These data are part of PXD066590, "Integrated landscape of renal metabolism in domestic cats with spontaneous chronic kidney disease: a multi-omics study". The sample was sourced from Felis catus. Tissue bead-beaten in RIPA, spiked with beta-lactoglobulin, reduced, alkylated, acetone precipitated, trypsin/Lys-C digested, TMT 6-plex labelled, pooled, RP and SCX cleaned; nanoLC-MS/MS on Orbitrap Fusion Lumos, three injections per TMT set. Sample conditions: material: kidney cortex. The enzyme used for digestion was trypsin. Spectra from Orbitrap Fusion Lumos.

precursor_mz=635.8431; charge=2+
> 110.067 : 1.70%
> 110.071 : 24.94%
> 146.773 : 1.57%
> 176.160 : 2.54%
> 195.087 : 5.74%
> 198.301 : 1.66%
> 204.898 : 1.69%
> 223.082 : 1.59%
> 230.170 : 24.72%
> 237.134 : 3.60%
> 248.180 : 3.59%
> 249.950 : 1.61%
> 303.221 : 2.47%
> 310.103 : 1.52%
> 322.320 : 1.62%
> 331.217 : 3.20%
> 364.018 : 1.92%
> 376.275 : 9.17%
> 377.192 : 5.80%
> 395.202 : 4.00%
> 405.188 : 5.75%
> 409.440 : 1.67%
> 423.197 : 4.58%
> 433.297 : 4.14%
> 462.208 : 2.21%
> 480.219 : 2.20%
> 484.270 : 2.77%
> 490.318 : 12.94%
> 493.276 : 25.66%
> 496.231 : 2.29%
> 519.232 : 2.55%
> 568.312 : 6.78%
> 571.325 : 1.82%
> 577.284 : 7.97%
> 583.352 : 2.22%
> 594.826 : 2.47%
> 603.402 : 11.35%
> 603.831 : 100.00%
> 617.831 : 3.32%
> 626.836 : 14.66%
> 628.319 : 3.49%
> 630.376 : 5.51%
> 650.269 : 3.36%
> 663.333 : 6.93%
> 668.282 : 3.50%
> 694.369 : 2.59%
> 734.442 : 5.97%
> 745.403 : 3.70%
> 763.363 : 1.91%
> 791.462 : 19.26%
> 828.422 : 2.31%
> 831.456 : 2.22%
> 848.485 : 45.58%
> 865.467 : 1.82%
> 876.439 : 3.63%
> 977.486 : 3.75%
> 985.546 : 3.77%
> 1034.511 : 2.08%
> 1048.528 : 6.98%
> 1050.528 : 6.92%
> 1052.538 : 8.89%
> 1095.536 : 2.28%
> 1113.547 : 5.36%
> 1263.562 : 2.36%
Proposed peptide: EGVHGGMINK(+229.16)
Reliability: 99%
Modifications: a TMT 6/10/11-plex tag on K10
Molecular formula: C51[13C]4H92N15[15N]O16S
Calculated mass: 1269.6702 Da
Share of listed intensity explained: 50%
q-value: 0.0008
Identified fragments:
> 110.067 : 1.70% none
> 110.071 : 24.94% imm H
> 146.773 : 1.57% none
> 176.160 : 2.54% none
> 195.087 : 5.74% internal-HG
> 198.301 : 1.66% none
> 204.898 : 1.69% none
> 223.082 : 1.59% none
> 230.170 : 24.72% cleaved tag
> 237.134 : 3.60% internal-VH
> 248.180 : 3.59% none
> 249.950 : 1.61% none
> 303.221 : 2.47% none
> 310.103 : 1.52% none
> 322.320 : 1.62% none
> 331.217 : 3.20% none
> 364.018 : 1.92% none
> 376.275 : 9.17% y1
> 377.192 : 5.80% none
> 395.202 : 4.00% a4
> 405.188 : 5.75% b4-H2O
> 409.440 : 1.67% none
> 423.197 : 4.58% b4
> 433.297 : 4.14% none
> 462.208 : 2.21% b5-H2O
> 480.219 : 2.20% b5
> 484.270 : 2.77% none
> 490.318 : 12.94% y2
> 493.276 : 25.66% y7++
> 496.231 : 2.29% none
> 519.232 : 2.55% b6-H2O
> 568.312 : 6.78% none
> 571.325 : 1.82% y9++
> 577.284 : 7.97% none
> 583.352 : 2.22% none
> 594.826 : 2.47% none
> 603.402 : 11.35% y3
> 603.831 : 100.00% none
> 617.831 : 3.32% none
> 626.836 : 14.66% prec-H2O++
> 628.319 : 3.49% none
> 630.376 : 5.51% none
> 650.269 : 3.36% b7-H2O
> 663.333 : 6.93% none
> 668.282 : 3.50% b7
> 694.369 : 2.59% none
> 734.442 : 5.97% y4
> 745.403 : 3.70% none
> 763.363 : 1.91% none
> 791.462 : 19.26% y5
> 828.422 : 2.31% none
> 831.456 : 2.22% y6-NH3
> 848.485 : 45.58% y6
> 865.467 : 1.82% none
> 876.439 : 3.63% none
> 977.486 : 3.75% none
> 985.546 : 3.77% y7
> 1034.511 : 2.08% none
> 1048.528 : 6.98% none
> 1050.528 : 6.92% none
> 1052.538 : 8.89% none
> 1095.536 : 2.28% none
> 1113.547 : 5.36% none
> 1263.562 : 2.36% none